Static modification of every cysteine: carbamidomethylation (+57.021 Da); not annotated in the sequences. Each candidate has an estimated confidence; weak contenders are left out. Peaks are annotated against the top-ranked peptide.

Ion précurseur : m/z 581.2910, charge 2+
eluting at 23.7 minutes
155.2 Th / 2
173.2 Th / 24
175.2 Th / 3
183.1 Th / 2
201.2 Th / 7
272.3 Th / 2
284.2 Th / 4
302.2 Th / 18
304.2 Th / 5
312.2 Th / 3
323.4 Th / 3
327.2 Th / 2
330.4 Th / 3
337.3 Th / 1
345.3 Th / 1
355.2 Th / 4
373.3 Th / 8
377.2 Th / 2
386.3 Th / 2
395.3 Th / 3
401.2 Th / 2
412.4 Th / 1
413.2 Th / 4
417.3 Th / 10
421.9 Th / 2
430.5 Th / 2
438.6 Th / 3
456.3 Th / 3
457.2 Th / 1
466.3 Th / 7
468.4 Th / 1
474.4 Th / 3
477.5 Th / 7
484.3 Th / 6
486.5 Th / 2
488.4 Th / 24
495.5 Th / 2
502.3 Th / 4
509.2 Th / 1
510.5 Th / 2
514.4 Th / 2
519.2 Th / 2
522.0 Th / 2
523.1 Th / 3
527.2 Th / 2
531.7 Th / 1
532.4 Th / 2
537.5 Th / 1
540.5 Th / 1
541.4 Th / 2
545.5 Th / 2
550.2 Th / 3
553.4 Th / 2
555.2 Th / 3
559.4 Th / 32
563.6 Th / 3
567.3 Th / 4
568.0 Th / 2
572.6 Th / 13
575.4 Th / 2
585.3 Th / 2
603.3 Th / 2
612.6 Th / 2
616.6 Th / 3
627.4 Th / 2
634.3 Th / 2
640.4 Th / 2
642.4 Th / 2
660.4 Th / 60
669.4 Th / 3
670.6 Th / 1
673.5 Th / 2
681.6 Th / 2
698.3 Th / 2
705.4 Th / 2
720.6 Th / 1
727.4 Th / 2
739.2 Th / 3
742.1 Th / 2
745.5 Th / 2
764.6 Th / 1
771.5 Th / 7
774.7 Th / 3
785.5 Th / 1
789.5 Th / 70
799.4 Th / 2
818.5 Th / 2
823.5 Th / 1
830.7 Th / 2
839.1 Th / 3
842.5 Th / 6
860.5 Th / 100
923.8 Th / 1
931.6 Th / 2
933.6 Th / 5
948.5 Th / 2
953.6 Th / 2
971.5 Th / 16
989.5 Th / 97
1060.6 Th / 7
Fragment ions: 173.2 b2, 175.2 y1, 284.2 b3-H2O, 302.2 b3, 304.2 y2, 355.2 b4-H2O, 373.3 b4, 395.3 y7++, 417.3 y3, 484.3 b5-H2O, 488.4 y4, 502.3 b5, 541.4 y5-H2O, 559.4 y5, 572.6 p-H2O++, 585.3 b6-H2O, 642.4 y6-H2O, 660.4 y6, 727.4 b8-H2O, 745.5 b8, 771.5 y7-H2O, 789.5 y7, 842.5 y8-H2O, 860.5 y8, 971.5 y9-H2O, 989.5 y9, 1060.6 y10
Suggested sequence: TAEAETAAIER - confident, 99%
Modified residues: none | Formula: C47H80N14O20 | Precursor error: +0.1 ppm | Share of listed intensity explained: 76% | Bonds covered: 10 of 10 | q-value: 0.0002 | Observed mass: 1160.567 Da

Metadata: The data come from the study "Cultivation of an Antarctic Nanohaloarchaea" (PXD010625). Recorded for this sample: run type: fraction series; organism: Candidatus Nanohaloarchaeum antarcticus with Halorubrum lacusprofundi (enrichment co-culture); material: cells (whole cell protein extract); extract: SDS-PAGE gel slice, in-gel trypsin digest; fraction: gel slice 52-95 kDa. Proteins were proteolysed with trypsin. The experiment used Orbitrap Fusion Lumos as its mass spectrometer. Low-resolution MS/MS; allow 0.5 m/z on fragment masses.